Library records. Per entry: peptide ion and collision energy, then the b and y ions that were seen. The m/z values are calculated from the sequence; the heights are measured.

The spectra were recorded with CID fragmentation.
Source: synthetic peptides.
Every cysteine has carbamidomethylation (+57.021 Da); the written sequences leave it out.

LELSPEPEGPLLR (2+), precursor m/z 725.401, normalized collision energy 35
243.134 10 b2+
288.203 1 y2+
356.218 5 b3+
391.232 3 y7++
401.287 1 y3+
443.250 16 b4+
455.753 1 y8++
498.340 2 y4+
504.280 32 y9++
540.303 1 b5+
547.796 17 y10++
555.361 8 y5+
604.338 11 y11++
669.345 14 b6+
684.404 1 y6+
766.398 1 b7+
781.457 41 y7+
895.441 4 b8+
910.499 4 y8+
952.462 1 b9+
1007.552 100 y9+
1049.515 1 b10+
1094.584 19 y10+
1162.599 1 b11+
1207.668 8 y11+
1275.683 3 b12+
1336.711 1 y12+

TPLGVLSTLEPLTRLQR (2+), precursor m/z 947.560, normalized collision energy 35
303.178 2 y2+
312.192 1 b3+
369.213 4 b4+
416.262 7 y3+
468.282 8 b5+
563.341 9 y9++
572.363 2 y4+
581.366 9 b6+
613.864 4 y10++
657.380 7 y11++
668.398 3 b7+
673.410 4 y5+
713.922 7 y12++
763.457 9 y13++
769.445 5 b8+
786.494 2 y6+
791.967 22 y14++
796.475 3 b15++
848.509 25 y15++
860.504 3 b16++
882.529 5 b9+
883.547 100 y7+
897.036 11 y16++
1011.572 14 b10+
1012.590 12 y8+
1108.625 12 b11+
1125.674 7 y9+
1221.709 1 b12+
1226.722 6 y10+
1313.754 8 y11+
1322.757 2 b13+
1426.838 6 y12+
1478.858 3 b14+
1525.906 1 y13+
1582.927 3 y14+
1591.942 3 b15+
1696.012 1 y15+
1720.000 16 b16+

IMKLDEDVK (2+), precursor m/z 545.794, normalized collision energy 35
245.132 8 b2+
246.181 63 y2+
301.173 1 b5++
303.142 1 y5++
359.685 1 y6++
361.208 5 y3+
365.694 1 b6++
373.227 4 b3+
423.732 54 y7++
486.311 12 b4+
489.252 26 y8++
490.251 15 y4+
601.338 29 b5+
605.278 21 y5+
718.362 56 y6+
730.380 6 b6+
845.407 100 b7+
846.457 89 y7+
944.476 12 b8+
977.497 6 y8+